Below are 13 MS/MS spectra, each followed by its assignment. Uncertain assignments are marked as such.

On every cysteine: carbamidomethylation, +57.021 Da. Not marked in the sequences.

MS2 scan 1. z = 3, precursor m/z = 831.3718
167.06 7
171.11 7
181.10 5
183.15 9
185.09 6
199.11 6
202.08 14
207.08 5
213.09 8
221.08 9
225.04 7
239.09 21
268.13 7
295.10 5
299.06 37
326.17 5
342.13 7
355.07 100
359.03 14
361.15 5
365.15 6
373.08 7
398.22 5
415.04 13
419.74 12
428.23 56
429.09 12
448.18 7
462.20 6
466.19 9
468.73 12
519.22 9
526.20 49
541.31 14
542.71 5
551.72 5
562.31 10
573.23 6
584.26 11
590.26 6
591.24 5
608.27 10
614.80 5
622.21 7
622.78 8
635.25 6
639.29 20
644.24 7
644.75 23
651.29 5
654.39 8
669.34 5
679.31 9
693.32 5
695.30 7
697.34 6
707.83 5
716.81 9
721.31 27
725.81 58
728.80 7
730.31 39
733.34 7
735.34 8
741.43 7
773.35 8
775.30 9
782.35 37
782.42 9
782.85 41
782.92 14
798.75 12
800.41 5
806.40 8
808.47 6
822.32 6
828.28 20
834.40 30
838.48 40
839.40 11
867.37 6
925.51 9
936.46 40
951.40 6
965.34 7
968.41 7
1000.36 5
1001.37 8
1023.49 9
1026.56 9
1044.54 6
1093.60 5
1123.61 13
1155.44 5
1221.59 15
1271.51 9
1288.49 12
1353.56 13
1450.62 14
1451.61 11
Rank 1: SNYTAASCLTSDPTSPSLLPSS(+79.97)R (fair); SNYTAASCLTSDPTSPSLLPS(+79.97)SR (speculative)
Localization is not certain.
Neutral mass: 2491.094 Da
Annotation (best match):
202.08: b(2)
361.15: internal-SCL
365.15: b(3)
419.74: y(8)-H3PO4++
428.23: y(4)-H3PO4
448.18: b(4)-H2O
462.20: internal-SCLT
466.19: b(4)
468.73: y(8)++
519.22: b(5)-H2O
526.20: y(4)
541.31: y(5)-H3PO4
562.31: y(11)-H3PO4++
590.26: b(6)-H2O
591.24: b(6)-NH3
608.27: b(6)
639.29: y(5)
654.39: y(6)-H3PO4
695.30: b(7)
735.34: y(6)-NH3
838.48: y(8)-H3PO4
839.40: y(7)
925.51: y(9)-H3PO4
936.46: y(8)
968.41: b(9)
1023.49: y(9)
1026.56: y(10)-H3PO4
1123.61: y(11)-H3PO4
1221.59: y(11)
1271.51: b(12)
1451.61: b(14)-H2O

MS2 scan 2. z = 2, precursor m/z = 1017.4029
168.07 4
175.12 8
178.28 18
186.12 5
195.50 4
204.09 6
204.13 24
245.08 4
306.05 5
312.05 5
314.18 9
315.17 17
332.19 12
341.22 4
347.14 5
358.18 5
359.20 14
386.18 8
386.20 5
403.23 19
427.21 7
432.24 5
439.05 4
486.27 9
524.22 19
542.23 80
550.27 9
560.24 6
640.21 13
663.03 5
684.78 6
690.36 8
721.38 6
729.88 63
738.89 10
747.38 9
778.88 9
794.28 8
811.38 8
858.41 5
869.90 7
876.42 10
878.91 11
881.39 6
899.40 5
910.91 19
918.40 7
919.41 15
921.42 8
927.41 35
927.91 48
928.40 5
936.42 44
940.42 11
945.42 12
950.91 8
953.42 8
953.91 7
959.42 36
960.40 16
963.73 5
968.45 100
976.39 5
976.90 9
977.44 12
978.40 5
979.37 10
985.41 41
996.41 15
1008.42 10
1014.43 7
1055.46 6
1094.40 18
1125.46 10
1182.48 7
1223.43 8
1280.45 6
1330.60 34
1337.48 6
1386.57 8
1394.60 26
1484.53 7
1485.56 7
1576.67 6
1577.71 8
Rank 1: DGGRSS(+79.97)PGGQDEGGFM(+15.99)AQGK (fair); DGGRS(+79.97)SPGGQDEGGFM(+15.99)AQGK (speculative)
Localization is not certain.
Neutral mass: 2032.791 Da
Annotation (best match):
186.12: y(2)-H2O
204.13: y(2)
245.08: internal-DE
314.18: y(3)-H2O
315.17: y(3)-NH3
332.19: y(3)
347.14: internal-M(+15.99)AQ
358.18: a(4)
386.18: b(4)
386.20: y(4)-NH3
403.23: y(4)
486.27: y(5)-CH4SO
542.23: b(6)-H3PO4
550.27: y(5)
640.21: b(6)
690.36: y(7)-CH4SO
747.38: y(8)-CH4SO
794.28: b(8)
811.38: y(8)
876.42: y(9)-CH4SO
881.39: b(10)-H3PO4
910.91: y(19)-H3PO4++
940.42: y(9)
979.37: b(10)
985.41: p-CH4SO++
996.41: b(11)-H3PO4
1055.46: y(10)
1094.40: b(11)
1125.46: b(12)-H3PO4
1182.48: b(13)-H3PO4
1223.43: b(12)
1280.45: b(13)
1330.60: y(14)-CH4SO
1337.48: b(14)
1386.57: b(15)-H3PO4
1394.60: y(14)
1484.53: b(15)
1485.56: b(15) 13C

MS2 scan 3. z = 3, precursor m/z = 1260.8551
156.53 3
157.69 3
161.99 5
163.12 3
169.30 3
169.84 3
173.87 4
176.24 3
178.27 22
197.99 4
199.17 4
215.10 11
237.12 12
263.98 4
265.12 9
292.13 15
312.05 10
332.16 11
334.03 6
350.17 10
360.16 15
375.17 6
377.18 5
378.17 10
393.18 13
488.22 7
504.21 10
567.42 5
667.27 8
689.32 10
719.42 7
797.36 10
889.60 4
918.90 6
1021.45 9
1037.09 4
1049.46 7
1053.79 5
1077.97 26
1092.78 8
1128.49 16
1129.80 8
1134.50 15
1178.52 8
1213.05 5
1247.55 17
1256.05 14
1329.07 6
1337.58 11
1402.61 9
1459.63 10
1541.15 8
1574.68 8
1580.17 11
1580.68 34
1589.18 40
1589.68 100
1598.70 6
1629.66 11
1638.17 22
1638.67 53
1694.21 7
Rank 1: not identified
Neutral mass: 3779.543 Da

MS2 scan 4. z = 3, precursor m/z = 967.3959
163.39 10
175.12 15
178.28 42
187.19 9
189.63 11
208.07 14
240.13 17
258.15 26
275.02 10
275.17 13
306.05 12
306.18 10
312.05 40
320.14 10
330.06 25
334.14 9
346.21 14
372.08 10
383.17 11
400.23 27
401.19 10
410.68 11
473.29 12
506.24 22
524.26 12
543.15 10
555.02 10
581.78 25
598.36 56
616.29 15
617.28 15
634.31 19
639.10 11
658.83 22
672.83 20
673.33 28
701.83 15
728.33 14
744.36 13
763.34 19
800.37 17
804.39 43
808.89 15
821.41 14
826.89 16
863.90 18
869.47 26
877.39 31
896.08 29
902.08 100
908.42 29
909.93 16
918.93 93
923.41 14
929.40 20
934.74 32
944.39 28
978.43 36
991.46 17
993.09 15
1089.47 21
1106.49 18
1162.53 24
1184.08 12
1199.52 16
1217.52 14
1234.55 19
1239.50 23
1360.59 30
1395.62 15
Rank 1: RKDTTSDKDDS(+79.97)LGS(+79.97)QQTNEQCAQK (firm)
Modified residues: phosphorylation on S11 and phosphorylation on S14
Bonds covered: 13 of 23
Neutral mass: 2899.166 Da
Order not fixed by the main ion series: R1-D3, T4-D7, K8-D9, S11-S14, Q23-K24
Annotation:
258.15: y(2)-NH3
275.17: y(2)
346.21: y(3)
400.23: b(3)
506.24: y(4)
524.26: b(9)++
581.78: b(10)++
616.29: b(11)-H3PO4++
634.31: y(5)
672.83: b(12)-H3PO4++
673.33: b(12)-H3PO4++ 13C
763.34: y(6)
804.39: b(7)
877.39: y(7)
934.74: p-H3PO4+++
978.43: y(8)
1089.47: y(9)-NH3
1106.49: y(9)
1162.53: b(10)
1217.52: y(10)-NH3
1234.55: y(10)
1360.59: y(12)-H3PO4

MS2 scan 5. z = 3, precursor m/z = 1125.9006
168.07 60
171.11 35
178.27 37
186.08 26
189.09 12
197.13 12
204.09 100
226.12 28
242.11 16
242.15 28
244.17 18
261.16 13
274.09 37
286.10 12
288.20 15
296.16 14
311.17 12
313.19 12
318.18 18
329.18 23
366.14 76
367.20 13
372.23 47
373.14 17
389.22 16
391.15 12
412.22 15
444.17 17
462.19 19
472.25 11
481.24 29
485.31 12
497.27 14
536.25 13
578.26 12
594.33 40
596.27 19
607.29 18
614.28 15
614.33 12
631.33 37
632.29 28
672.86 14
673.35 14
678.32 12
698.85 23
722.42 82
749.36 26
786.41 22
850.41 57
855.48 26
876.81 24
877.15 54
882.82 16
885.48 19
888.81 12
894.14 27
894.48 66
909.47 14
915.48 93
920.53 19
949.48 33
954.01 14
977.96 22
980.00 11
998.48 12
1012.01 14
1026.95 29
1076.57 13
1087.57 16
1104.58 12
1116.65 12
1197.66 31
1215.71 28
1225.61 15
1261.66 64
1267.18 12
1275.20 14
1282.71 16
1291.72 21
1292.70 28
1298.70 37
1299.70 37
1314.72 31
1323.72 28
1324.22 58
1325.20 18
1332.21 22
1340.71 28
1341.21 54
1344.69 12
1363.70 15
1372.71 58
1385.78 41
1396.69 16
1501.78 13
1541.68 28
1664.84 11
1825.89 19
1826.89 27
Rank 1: GIASTSDPPTANIKPTPVVST(+79.97)PSKVTAAAM(+15.99)AGNK (good); GIASTSDPPTANIKPTPVVS(+79.97)TPSKVTAAAM(+15.99)AGNK (speculative)
Localization is not certain.
Modified residues: phosphorylation on T21 and oxidation on M30
Bonds covered: 17 of 33
Neutral mass: 3374.680 Da
Order not fixed by the main ion series: G1-I2, T5-D7, P8-A11, N12-I13, P15-T21, P22-K24, N33-K34
Annotation (best match):
171.11: b(2)
242.15: b(3)
261.16: y(2)
296.16: internal-PPT
311.17: b(4)-H2O
313.19: internal-PSK
318.18: y(3)
329.18: b(4)
367.20: internal-PPTA
389.22: y(4)
391.15: internal-STSD
412.22: b(5)-H2O
472.25: y(5)-CH4SO
481.24: internal-PPTAN
497.27: internal-PTANI
536.25: y(5)
594.33: internal-PPTANI
607.29: y(6)
614.28: b(7)-H2O
614.33: y(7)-CH4SO
631.33: y(13)++
632.29: b(7)
672.86: y(14)-H3PO4++
673.35: y(14)-H3PO4++ 13C
678.32: y(7)
749.36: y(8)
786.41: y(9)-CH4SO
850.41: y(9)
885.48: y(10)-CH4SO
949.48: y(10)
980.00: y(20)-CH4SO++
998.48: b(11)
1012.01: y(20)++
1104.58: p-CH4SO+++
1197.66: y(13)-CH4SO
1225.61: b(13)
1261.66: y(13)
1275.20: y(26)-H3PO4++
1323.72: y(27)-H3PO4++
1324.22: y(27)-H3PO4++ 13C
1340.71: y(27)-CH4SO++
1341.21: y(27)-CH4SO++ 13C
1344.69: y(14)-H3PO4
1363.70: y(27)-H2O++
1372.71: y(27)++

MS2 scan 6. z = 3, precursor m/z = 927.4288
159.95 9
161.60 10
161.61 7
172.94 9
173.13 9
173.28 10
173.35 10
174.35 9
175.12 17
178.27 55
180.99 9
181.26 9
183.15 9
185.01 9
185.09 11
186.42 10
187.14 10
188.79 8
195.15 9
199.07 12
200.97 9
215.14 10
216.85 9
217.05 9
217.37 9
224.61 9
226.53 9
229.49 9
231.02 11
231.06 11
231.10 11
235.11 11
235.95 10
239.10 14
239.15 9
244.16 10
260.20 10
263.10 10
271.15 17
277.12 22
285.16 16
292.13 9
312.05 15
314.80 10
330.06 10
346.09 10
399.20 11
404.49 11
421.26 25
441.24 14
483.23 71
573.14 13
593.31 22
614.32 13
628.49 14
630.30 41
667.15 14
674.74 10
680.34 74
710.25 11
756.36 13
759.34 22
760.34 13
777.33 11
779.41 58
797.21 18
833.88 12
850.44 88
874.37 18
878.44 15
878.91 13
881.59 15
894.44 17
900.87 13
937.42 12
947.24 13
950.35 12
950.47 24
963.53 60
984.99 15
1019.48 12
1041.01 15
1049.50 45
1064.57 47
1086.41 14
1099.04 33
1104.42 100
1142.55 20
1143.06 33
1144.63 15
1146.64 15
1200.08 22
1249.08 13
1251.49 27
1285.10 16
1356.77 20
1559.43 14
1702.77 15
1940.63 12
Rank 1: LGNNSVES(+79.97)LRECNYTLAVSGDVFR (firm)
Modified residues: phosphorylation on S8
Bonds covered: 13 of 23
Neutral mass: 2779.265 Da
Order not fixed by the main ion series: L1-N3, S5-S8, L9-N13, G20-D21
Annotation:
161.60: y(2)++
175.12: y(1)
285.16: b(3)
399.20: b(4)
421.26: y(3)
593.31: y(5)
614.32: y(11)++
680.34: y(6)
777.33: b(13)++
779.41: y(7)
850.44: y(8)
900.87: b(15)-NH3++
950.47: y(16)++
963.53: y(9)
984.99: y(17)-H3PO4++
1049.50: y(18)-H3PO4++
1064.57: y(10)
1099.04: y(19)-H3PO4++
1142.55: y(20)-H3PO4++
1143.06: y(20)-H3PO4++ 13C
1285.10: y(23)-H3PO4++

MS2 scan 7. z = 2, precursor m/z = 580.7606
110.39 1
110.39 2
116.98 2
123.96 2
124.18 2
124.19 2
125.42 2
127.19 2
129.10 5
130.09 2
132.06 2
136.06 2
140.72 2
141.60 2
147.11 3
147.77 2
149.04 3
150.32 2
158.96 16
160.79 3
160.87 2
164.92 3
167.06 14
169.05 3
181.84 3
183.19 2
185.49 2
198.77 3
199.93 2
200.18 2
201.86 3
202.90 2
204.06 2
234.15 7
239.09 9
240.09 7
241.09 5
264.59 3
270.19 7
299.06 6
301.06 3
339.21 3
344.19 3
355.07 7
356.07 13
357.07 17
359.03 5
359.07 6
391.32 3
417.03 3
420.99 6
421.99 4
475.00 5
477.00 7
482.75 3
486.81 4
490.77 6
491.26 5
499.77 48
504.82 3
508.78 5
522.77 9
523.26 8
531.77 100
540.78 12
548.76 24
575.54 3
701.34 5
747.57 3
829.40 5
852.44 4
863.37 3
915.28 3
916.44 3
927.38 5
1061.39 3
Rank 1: RLS(+79.97)M(+15.99)SQQSK (tentative); RLSM(+15.99)S(+79.97)QQSK (tentative)
Localization is not certain.
Neutral mass: 1159.507 Da
Annotation (best match):
129.10: y(1)-H2O
130.09: y(1)-NH3
147.11: y(1)
234.15: y(2)
270.19: b(2)
339.21: b(3)-H3PO4
344.19: y(3)-H2O
531.77: p-H3PO4++
548.76: p-CH4SO++
701.34: b(6)-H3PO4
829.40: b(7)-H3PO4
863.37: b(7)-CH4SO
916.44: b(8)-H3PO4
927.38: b(7)

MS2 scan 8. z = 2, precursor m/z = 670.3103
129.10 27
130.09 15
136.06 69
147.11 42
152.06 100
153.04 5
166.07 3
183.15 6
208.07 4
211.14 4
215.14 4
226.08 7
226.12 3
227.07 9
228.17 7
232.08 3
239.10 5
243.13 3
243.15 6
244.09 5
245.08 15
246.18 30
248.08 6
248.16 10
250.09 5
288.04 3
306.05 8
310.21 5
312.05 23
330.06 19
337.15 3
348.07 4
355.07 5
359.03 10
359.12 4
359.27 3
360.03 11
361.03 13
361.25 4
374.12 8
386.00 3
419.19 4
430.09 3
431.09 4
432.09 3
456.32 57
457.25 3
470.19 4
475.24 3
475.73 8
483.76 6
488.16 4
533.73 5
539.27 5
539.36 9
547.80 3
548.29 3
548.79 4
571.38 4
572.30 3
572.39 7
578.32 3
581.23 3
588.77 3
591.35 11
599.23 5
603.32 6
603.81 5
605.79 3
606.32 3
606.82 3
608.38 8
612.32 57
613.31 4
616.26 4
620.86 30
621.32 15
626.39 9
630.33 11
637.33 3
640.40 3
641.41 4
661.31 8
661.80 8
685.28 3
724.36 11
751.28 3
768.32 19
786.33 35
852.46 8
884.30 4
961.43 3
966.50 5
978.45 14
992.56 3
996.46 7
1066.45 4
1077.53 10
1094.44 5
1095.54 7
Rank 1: (+42.01)-SDENKST(+79.97)PIVK (good); (+42.01)-SDENKS(+79.97)TPIVK (speculative)
Localization is not certain.
Modified residues: acetylation on the N-terminus and phosphorylation on T7
Bonds covered: 10 of 10
Neutral mass: 1338.606 Da
Order not fixed by the main ion series: none
Annotation (best match):
129.10: y(1)-H2O
130.09: y(1)-NH3
147.11: y(1)
227.07: b(2)-H2O
228.17: y(2)-H2O
245.08: b(2)
246.18: y(2)
310.21: internal-PIV
359.12: internal-DEN
359.27: y(3)
374.12: b(3)
456.32: y(4)
483.76: y(8)++
488.16: b(4)
539.27: y(9)-H2O++
539.36: y(5)-H3PO4
599.23: b(5)-NH3
605.79: y(10)++
616.26: b(5)
621.32: p-H3PO4++
626.39: y(6)-H3PO4
637.33: y(5)
661.31: p-H2O++
661.80: p-NH3++
685.28: b(6)-H2O
724.36: y(6)
786.33: b(7)-H3PO4
852.46: y(7)
884.30: b(7)
966.50: y(8)
996.46: b(9)-H3PO4
1066.45: a(9)
1077.53: y(9)-H2O
1094.44: b(9)
1095.54: y(9)

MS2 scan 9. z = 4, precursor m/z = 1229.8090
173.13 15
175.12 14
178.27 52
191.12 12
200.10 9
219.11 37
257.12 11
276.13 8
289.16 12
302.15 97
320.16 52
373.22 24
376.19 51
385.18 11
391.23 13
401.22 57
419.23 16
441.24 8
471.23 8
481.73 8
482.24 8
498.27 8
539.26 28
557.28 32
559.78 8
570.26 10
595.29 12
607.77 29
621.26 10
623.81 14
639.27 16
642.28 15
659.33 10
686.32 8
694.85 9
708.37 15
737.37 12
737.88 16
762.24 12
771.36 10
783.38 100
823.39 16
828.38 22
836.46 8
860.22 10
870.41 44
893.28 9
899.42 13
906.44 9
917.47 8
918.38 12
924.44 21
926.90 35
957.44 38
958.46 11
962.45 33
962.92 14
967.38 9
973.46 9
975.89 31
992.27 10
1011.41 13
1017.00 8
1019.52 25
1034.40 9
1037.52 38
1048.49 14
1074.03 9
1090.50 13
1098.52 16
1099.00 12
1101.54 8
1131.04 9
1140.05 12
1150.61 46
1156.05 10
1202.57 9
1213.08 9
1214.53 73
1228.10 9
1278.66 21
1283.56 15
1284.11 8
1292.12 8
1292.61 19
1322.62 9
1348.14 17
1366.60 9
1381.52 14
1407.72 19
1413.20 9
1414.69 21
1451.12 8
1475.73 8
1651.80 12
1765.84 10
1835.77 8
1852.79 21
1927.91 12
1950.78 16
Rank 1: TIDQHLDTILQENENYNATLQQQLAAPETNQS(+79.97)PCSSPFYSNR (firm)
Modified residues: phosphorylation on S32
Bonds covered: 23 of 41
Neutral mass: 4915.207 Da
Order not fixed by the main ion series: T1-H5, N13-Y16, N17-Q21, Q23-A25, P27-Q31, P33-C34
Annotation:
175.12: y(1)
257.12: internal-QQ
289.16: y(2)
376.19: y(3)
385.18: internal-QQQ
441.24: internal-QQLA
498.27: internal-LQQQ
539.26: y(4)
570.26: internal-PETNQ
595.29: b(5)
607.77: y(10)++
642.28: y(11)-H3PO4++
686.32: y(5)
708.37: b(6)
783.38: y(6)
823.39: b(7)
870.41: y(7)
906.44: b(8)-H2O
924.44: b(8)
926.90: y(16)-H3PO4++
957.44: y(8)
958.46: y(8) 13C
967.38: y(16)-NH3++
975.89: y(16)++
1011.41: y(17)++
1019.52: b(9)-H2O
1037.52: b(9)
1048.49: b(18)-NH3++
1098.52: b(19)-H2O++
1099.00: b(19)-NH3++
1150.61: b(10)
1214.53: y(10)
1228.10: b(21)++
1278.66: b(11)
1283.56: y(11)-H3PO4
1292.12: b(22)++
1292.61: b(22)++ 13C
1381.52: y(11)
1407.72: b(12)
1852.79: y(16)-H3PO4
1927.91: b(16)
1950.78: y(16)

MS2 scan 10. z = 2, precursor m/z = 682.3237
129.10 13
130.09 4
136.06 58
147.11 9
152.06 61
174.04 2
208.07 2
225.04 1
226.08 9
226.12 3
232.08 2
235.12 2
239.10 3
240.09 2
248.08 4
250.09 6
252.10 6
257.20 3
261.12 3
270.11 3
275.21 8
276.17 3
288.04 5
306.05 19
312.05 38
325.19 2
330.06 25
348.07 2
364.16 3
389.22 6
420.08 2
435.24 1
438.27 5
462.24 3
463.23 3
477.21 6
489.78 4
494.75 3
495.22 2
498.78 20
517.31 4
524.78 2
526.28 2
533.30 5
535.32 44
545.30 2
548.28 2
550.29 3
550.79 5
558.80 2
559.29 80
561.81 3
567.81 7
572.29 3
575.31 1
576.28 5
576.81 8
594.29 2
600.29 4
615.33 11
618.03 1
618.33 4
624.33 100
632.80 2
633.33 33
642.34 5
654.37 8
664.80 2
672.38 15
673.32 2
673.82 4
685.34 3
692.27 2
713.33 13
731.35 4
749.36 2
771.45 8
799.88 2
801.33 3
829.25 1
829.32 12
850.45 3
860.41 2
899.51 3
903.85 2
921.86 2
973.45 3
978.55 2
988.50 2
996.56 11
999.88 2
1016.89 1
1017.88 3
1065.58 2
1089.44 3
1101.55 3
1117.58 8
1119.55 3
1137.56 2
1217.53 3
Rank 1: (+42.01)-ASS(+79.97)PQVHPYKK (good)
Modified residues: acetylation on the N-terminus and phosphorylation on S3
Bonds covered: 8 of 10
Neutral mass: 1362.633 Da
Order not fixed by the main ion series: A1-S3
Annotation:
129.10: y(1)-H2O
130.09: y(1)-NH3
147.11: y(1)
257.20: y(2)-H2O
270.11: b(3)-H3PO4
275.21: y(2)
325.19: internal-PQV
389.22: internal-PYK
438.27: y(3)
462.24: internal-PQVH
495.22: b(5)-H3PO4
498.78: y(8)++
517.31: y(4)-H2O
526.28: internal-HPYK
533.30: y(9)-H3PO4++
535.32: y(4)
559.29: internal-PQVHP
576.81: y(10)-H3PO4++
594.29: b(6)-H3PO4
633.33: p-H3PO4++
672.38: y(5)
673.32: p-H2O++
692.27: b(6)
731.35: b(7)-H3PO4
771.45: y(6)
801.33: a(7)
829.32: b(7)
899.51: y(7)
996.56: y(8)
1065.58: y(9)-H3PO4
1089.44: b(9)
1119.55: b(10)-H3PO4
1217.53: b(10)

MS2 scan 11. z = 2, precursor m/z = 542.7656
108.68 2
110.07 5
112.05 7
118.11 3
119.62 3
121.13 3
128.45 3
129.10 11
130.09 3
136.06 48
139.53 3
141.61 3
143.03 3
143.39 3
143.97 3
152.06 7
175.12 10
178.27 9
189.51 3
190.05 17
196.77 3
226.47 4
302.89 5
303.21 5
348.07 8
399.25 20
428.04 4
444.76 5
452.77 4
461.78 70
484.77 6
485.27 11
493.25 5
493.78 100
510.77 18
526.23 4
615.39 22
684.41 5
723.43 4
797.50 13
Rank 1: (+42.01)-M(+15.99)IS(+79.97)PSKKR (firm)
Modified residues: acetylation on the N-terminus, oxidation on M1 and phosphorylation on S3
Bonds covered: 4 of 7
Neutral mass: 1083.517 Da
Order not fixed by the main ion series: I2-S3, P4-K6
Annotation:
175.12: y(1)
190.05: b(1)
303.21: y(2)
399.25: y(7)-H3PO4++
493.78: p-H3PO4++
510.77: p-CH4SO++
615.39: y(5)
684.41: y(6)-H3PO4
797.50: y(7)-H3PO4

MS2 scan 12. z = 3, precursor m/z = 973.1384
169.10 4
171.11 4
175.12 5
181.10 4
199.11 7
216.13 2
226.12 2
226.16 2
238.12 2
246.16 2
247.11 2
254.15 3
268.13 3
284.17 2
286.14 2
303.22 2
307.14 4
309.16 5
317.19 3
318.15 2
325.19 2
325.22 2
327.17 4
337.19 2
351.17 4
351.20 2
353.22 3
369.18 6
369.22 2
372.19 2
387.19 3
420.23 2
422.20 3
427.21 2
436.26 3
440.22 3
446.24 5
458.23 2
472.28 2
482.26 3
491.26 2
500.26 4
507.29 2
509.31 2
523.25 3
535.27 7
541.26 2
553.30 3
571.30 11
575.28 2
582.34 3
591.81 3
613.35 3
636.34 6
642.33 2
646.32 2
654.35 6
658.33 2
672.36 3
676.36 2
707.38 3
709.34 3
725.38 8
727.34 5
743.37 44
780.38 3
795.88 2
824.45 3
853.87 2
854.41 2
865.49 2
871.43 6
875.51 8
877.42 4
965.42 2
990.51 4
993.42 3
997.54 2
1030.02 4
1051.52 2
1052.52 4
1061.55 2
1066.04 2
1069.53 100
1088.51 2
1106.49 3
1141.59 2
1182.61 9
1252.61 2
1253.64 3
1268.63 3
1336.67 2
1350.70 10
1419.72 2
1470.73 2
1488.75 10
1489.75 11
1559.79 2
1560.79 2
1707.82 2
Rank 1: TAPTSTIAPGVVM(+15.99)ASS(+79.97)PALPTQPAEEAAR (fair); TAPTSTIAPGVVM(+15.99)AS(+79.97)SPALPTQPAEEAAR (speculative)
Localization is not certain.
Neutral mass: 2916.393 Da
Annotation (best match):
169.10: internal-AP
171.11: internal-PT-CO
175.12: y(1)
181.10: internal-PT-H2O
199.11: internal-PT
226.12: internal-QP
246.16: y(2)
247.11: internal-VM(+15.99)
254.15: internal-PGV
268.13: internal-PTS-H2O
286.14: internal-PTS
309.16: internal-PTQ-H2O
317.19: y(3)
318.15: internal-VM(+15.99)A
325.19: internal-APGV
327.17: internal-PTQ
353.22: internal-PGVV
372.19: y(7)++
387.19: internal-PTST
427.21: y(8)-H2O++
440.22: b(5)-H2O
446.24: y(4)
458.23: b(5)
500.26: internal-PGVVM(+15.99)
535.27: y(10)++
541.26: b(6)-H2O
571.30: internal-PGVVM(+15.99)A
575.28: y(5)
591.81: y(11)++
646.32: y(6)
654.35: b(7)-H2O
672.36: b(7)
725.38: b(8)-H2O
854.41: y(8)-NH3
871.43: y(8)
1051.52: y(10)-H2O
1069.53: y(10)
1182.61: y(11)
1350.70: y(13)
1419.72: y(14)-H3PO4

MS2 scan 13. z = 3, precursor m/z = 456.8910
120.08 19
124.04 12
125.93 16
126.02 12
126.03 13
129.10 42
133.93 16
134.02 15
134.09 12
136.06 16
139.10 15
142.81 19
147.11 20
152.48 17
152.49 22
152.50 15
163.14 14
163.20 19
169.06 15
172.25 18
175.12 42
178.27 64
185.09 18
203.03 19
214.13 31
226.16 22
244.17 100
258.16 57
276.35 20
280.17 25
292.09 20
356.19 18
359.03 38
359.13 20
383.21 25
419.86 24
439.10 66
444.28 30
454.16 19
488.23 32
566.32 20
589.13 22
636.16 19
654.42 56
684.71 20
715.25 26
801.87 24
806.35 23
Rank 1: RTT(+79.97)M(+15.99)EPLSIPK (good); RT(+79.97)TM(+15.99)EPLSIPK (speculative)
Localization is not certain.
Modified residues: phosphorylation on T3 and oxidation on M4
Bonds covered: 5 of 10
Neutral mass: 1367.651 Da
Order not fixed by the main ion series: R1-T2, T3-E5, P6-L7, S8-I9
Annotation (best match):
129.10: y(1)-H2O
147.11: y(1)
214.13: y(4)-NH3++
226.16: y(2)-H2O
244.17: y(2)
258.16: b(2)
444.28: y(4)
488.23: b(4)-H3PO4
654.42: y(6)
715.25: b(5)

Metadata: Species in the dataset: Saccharomyces cerevisiae and Homo sapiens. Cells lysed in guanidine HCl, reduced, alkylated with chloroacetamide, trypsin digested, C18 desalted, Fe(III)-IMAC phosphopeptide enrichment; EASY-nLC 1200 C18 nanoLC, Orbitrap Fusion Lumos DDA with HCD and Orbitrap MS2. The peptides were measured on Orbitrap Fusion Lumos.